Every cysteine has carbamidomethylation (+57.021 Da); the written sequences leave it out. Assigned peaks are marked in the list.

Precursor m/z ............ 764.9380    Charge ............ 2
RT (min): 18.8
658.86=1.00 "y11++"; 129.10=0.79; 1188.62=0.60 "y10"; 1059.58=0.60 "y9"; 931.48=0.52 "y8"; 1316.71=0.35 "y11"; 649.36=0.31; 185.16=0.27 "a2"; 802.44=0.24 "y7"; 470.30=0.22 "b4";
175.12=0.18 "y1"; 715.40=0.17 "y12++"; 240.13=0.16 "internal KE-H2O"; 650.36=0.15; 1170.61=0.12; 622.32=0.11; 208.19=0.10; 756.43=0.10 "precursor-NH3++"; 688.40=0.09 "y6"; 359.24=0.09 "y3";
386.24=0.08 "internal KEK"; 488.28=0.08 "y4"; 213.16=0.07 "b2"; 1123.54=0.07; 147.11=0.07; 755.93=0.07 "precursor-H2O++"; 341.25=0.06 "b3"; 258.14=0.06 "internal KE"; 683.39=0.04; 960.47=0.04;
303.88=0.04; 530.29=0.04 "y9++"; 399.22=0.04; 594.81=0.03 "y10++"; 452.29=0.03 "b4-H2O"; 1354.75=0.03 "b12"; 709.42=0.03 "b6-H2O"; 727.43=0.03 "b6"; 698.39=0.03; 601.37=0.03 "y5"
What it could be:
* VIKEKENSLEAIR 99%
Modifications: none
Formula: C66H117N19O22
Calculated mass: 1527.8621 Da
Precursor error: -0.4 ppm
Matched intensity: 73%
Backbone bonds with an ion: 11 of 12
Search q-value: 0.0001
Protein match: CAP-Gly domain-containing linker protein 1 (CLIP1, P30622)
Location: 702-714

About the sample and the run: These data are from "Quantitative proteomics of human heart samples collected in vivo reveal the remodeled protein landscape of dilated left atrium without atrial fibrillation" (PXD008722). The specimen is from Homo sapiens. Recorded for this sample: material: right atrium biopsy; clinical group: mitral valve regurgitation; fraction: 2. Proteolysis was carried out with trypsin. Precursors were fragmented using HCD; instrument: Q Exactive.